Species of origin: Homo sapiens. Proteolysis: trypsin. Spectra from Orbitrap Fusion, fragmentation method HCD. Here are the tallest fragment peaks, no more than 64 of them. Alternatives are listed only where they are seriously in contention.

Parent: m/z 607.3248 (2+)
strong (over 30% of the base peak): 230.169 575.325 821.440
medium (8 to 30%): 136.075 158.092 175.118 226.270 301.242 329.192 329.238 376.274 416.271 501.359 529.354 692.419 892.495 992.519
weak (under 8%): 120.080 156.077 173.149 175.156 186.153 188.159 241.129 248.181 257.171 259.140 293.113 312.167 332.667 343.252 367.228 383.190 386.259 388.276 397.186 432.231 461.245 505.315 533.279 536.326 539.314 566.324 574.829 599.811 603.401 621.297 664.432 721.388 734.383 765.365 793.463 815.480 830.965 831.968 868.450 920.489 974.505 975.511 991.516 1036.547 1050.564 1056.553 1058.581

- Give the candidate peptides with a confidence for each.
  [TMT6plex]-VSIYEAM[Oxidation]R [0.99]

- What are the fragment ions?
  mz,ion
136.075,immonium Y
158.092,y1-NH3
175.118,y1
230.169,whole tag
301.242,a1
329.192,y3-CH4SO
329.238,b1
388.276,a2
416.271,b2
501.359,a3
529.354,b3
575.325,prec-CH4SO++
621.297,y5-CH4SO
692.419,b4
734.383,y6-CH4SO
892.495,b6